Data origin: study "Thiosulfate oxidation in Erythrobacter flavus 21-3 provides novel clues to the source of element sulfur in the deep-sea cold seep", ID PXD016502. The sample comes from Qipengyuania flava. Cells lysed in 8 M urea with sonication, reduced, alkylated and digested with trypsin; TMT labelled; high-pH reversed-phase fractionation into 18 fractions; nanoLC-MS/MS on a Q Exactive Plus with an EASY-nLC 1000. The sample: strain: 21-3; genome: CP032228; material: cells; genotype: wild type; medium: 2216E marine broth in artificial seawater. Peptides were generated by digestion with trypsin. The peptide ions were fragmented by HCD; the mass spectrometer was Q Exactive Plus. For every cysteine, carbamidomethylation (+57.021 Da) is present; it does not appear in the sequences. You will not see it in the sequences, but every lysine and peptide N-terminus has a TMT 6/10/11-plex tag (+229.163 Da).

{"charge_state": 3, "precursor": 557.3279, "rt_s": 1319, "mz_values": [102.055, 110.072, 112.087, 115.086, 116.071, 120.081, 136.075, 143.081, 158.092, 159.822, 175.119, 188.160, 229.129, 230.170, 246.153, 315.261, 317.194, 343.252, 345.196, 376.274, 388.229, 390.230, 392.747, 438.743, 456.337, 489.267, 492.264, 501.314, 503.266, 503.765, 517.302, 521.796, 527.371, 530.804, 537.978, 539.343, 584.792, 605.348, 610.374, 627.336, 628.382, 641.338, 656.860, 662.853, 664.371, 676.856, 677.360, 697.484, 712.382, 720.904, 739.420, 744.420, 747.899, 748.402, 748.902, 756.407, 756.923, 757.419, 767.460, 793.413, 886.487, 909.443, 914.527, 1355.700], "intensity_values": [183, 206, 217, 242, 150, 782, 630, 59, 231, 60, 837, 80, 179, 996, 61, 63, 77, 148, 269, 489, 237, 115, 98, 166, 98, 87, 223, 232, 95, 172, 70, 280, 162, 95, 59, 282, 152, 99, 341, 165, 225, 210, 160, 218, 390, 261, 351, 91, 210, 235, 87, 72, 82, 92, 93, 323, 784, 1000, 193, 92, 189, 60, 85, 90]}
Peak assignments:
- whole tag, 230.170
- imm. F, 120.081
- imm. Y, 136.075
- y1, 376.274
- y9 2+, 664.371
- y3, 610.374
- y2, 539.343
- y6 2+, 521.796
- b4, 628.382
- imm. R-NH3, 112.087
- b5-NH3, 767.460
- y5, 886.487
- imm. E, 102.055
- b1, 343.252
- b2, 456.337
- b5 2+, 392.747
- b7 2+, 530.804
- y4, 739.420
- b6-NH3, 914.527
- a1, 315.261
Sequences that fit:
1) LLGDRFEAYK	99%
Monoisotopic mass: 1668.9605 Da
Intensity explained: 40%
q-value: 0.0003
Residues whose order the peaks leave open: G3-D4
Looks chimeric with: DFLRDEYLAAAR (3+), giving y1 175.119, y3 317.194, y4 388.229, b2 492.264, y5 501.314, b3 605.348, y7 793.413